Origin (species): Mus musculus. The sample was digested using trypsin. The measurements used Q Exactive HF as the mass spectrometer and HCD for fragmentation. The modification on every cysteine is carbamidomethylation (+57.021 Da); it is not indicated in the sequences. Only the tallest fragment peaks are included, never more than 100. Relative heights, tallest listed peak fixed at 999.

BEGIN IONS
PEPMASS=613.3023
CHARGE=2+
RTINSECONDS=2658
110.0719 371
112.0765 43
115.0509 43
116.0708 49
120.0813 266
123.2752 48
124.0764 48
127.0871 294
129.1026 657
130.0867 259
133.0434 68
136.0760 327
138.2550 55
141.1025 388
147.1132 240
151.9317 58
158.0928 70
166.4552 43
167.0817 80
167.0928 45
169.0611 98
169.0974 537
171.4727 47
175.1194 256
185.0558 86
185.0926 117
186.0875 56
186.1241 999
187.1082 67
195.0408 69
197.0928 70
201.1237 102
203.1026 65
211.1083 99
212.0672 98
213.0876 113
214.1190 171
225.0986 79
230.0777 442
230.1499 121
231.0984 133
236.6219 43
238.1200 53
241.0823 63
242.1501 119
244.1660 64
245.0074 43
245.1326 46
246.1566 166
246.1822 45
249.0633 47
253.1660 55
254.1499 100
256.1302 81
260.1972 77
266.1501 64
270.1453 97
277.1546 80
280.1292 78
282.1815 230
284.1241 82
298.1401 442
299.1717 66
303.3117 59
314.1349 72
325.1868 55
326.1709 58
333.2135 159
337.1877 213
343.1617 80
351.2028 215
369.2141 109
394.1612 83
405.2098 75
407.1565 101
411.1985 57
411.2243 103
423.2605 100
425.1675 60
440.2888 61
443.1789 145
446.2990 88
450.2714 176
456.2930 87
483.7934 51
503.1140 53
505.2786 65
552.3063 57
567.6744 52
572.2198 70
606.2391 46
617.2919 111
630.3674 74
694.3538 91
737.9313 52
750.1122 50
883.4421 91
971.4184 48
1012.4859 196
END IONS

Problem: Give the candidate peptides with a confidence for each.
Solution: NVEETTEYLK
Assignment confidence: near certain, 99%

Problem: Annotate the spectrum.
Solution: y1 +K at 147.1132, y2 +L at 260.1972, y3 +Y at 423.2605, y4 +E at 552.3063, y7 +ETT at 883.4421, y8 +E at 1012.4859, b2 +NV at 214.1190, b3 +E at 343.1617, y1-H2O at 129.1026, y1-NH3 at 130.0867, b2-NH3 at 197.0928, a2 at 186.1241, internal TEY at 394.1612, immonium Y at 136.0760

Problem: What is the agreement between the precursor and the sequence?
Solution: The calculated m/z equals 613.3010; accordingly, the error equals +2.2 ppm.

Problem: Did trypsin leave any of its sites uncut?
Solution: None were missed.

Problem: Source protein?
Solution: Utrophin (Utrn, E9Q6R7), residues 2410 to 2419.